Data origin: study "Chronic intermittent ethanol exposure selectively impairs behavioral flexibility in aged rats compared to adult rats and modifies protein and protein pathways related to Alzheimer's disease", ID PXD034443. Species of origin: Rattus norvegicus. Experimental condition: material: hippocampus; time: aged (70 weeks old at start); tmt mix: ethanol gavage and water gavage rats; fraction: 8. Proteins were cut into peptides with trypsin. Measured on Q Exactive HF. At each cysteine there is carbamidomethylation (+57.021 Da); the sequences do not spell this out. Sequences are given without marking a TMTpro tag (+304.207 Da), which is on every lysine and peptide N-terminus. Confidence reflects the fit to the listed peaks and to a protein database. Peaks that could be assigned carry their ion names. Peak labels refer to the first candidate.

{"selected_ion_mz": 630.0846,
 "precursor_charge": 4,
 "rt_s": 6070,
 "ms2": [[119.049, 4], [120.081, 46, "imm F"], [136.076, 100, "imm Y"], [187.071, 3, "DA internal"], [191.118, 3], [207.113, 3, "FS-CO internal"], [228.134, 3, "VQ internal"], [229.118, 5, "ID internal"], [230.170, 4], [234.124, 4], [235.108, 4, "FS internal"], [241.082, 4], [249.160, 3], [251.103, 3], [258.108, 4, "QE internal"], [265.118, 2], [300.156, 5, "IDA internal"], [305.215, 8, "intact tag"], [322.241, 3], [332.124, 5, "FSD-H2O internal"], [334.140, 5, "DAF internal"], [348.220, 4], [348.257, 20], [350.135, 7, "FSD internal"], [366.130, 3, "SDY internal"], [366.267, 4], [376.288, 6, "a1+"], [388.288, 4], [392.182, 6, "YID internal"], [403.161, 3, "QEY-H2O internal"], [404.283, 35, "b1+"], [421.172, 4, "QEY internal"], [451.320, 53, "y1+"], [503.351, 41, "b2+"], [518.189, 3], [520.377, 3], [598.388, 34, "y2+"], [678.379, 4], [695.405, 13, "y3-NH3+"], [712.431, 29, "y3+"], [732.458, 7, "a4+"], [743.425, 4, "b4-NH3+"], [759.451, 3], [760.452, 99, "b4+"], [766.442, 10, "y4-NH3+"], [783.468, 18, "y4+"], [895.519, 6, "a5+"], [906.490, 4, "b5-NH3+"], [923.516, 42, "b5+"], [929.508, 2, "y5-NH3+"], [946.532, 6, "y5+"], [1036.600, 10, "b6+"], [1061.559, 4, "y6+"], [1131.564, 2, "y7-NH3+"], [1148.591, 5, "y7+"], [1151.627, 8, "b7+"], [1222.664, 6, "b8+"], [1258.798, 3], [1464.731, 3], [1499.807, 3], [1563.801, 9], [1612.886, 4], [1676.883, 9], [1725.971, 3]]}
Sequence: VVQEYIDAFSDYANFK
Estimated probability: 0.99
Molecular formula: C105[13C]14H175N21[15N]4O34; Calculated mass: 2516.3084 Da; Precursor mass error: +0.3 ppm; Share of listed intensity explained: 86%; Cleavages seen: 14 of 15; Protein match: Receptor-type tyrosine-protein phosphatase alpha (Ptpra, Q03348); Position in protein: 781-796; Order not fixed by the main ion series: Q3-E4